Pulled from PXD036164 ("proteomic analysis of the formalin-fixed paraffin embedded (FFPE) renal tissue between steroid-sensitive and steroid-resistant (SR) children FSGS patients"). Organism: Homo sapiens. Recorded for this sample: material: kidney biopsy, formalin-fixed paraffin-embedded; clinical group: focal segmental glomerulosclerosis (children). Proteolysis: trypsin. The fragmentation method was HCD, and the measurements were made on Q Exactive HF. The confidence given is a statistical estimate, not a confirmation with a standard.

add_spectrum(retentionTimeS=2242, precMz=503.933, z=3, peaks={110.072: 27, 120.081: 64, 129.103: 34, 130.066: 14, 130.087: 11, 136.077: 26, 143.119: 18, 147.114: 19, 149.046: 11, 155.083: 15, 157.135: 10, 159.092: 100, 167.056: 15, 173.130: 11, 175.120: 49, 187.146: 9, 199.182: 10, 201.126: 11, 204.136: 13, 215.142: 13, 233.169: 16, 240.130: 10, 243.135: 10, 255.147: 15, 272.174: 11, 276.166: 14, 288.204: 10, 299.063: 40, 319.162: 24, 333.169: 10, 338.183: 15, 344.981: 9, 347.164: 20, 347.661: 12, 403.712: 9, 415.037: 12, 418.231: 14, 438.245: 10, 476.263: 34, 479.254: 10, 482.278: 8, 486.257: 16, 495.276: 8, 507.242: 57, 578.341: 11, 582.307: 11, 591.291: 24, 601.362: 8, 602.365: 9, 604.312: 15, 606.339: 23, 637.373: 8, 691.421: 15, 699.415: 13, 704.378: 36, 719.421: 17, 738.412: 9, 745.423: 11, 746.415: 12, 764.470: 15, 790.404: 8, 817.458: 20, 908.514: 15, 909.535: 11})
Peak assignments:
175.120  y1 +R
272.174  y2 +P
476.263  y4 +GF
591.291  y5 +D
704.378  y6 +L
817.458  y7 +L
507.242  b4
347.164  b5++ +W
403.712  b6++ +L
255.147  y2-NH3
110.072  imm(H)
120.081  imm(F)
159.092  imm(W)
ID: (fo)-RGQHWLLDGFPR (70%)
Observed mass: 1508.777 Da